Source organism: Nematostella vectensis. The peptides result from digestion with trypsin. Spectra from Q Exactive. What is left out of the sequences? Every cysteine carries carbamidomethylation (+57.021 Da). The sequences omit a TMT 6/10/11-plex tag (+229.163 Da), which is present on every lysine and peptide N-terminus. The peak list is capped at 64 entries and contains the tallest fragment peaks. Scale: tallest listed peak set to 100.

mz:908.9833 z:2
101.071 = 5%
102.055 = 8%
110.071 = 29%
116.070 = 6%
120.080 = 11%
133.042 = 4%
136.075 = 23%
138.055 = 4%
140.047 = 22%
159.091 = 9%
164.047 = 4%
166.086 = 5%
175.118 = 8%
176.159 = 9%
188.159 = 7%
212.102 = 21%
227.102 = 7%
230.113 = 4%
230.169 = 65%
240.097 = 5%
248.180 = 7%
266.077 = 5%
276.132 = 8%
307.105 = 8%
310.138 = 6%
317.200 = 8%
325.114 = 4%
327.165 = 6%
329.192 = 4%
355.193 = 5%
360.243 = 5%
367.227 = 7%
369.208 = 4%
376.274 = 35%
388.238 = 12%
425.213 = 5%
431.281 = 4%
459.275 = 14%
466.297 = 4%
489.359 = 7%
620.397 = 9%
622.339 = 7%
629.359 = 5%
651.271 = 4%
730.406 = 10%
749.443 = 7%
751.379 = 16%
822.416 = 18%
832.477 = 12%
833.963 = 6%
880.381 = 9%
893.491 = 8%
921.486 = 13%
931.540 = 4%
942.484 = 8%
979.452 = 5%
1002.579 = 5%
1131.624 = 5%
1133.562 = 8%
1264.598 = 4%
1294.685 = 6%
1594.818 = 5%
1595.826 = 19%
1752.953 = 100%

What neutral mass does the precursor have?
With 1.00728 as the proton mass, (m/z − 1.00728) × 2 = 1815.952 Da.

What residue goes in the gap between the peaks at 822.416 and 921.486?
A residue mass of 99.068, that of valine (V), matches the observed gap of 99.070.

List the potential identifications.
- SAAYEAVM(ox)EMIK (confidence 0.99)

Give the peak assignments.
imm. E 102.055, imm. Y 136.075, cleaved tag 230.169, b1 317.200, a2 360.243, y1 376.274, b2 388.238, a3 431.281, b3 459.275, y2 489.359, y3 620.397, b4 622.339, y4 749.443, b5 751.379, b6 822.416, y5-CH4SO 832.477, a7 893.491, b7 921.486, y6-CH4SO 931.540, y7-CH4SO 1002.579, y8-CH4SO 1131.624, b9-CH4SO 1133.562, b10-CH4SO 1264.598, y9-CH4SO 1294.685

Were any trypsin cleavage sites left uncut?
None were missed.

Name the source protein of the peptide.
Importin N-terminal domain-containing protein (NEMVEDRAFT_v1g182805, A7RWP4), residues 525 to 536.